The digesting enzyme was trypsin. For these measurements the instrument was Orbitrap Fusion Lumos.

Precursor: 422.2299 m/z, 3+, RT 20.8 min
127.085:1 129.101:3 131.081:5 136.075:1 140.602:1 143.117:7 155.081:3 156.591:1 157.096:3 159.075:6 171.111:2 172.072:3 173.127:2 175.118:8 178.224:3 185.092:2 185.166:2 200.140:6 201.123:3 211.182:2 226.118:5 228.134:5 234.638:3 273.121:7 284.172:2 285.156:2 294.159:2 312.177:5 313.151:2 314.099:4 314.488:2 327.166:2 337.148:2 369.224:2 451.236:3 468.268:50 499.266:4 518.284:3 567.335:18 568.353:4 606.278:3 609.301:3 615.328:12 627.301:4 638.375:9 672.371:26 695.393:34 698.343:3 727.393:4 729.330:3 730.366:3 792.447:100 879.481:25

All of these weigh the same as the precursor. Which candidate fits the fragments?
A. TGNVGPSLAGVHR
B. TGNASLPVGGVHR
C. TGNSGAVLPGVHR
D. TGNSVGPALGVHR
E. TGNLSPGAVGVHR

E
A count of matched b and y ions gives 7 for A, 7 for B, 7 for C, 7 for D and 15 for E.

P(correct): 0.99
Peak assignments: 127.085 (int PG-CO), 129.101 (int VG-CO), 131.081 (a2+), 143.117 (int AV-CO), 155.081 (int PG), 156.591 (y2++), 157.096 (int VG), 159.075 (b2+), 171.111 (int AV), 172.072 (int GN), 173.127 (int LS-CO), 175.118 (y1+), 185.092 (int SP), 200.140 (int NL-CO), 201.123 (int LS), 226.118 (int PGA), 228.134 (int NL), 234.638 (y4++), 273.121 (b3+), 284.172 (y5++), 285.156 (int GNL), 312.177 (y2+), 313.151 (int SPGA), 451.236 (y4-NH3+), 468.268 (y4+), 567.335 (y5+), 609.301 (b7-H2O+), 627.301 (b7+), 638.375 (y6+), 695.393 (y7+), 698.343 (b8+), 792.447 (y8+), 879.481 (y9+)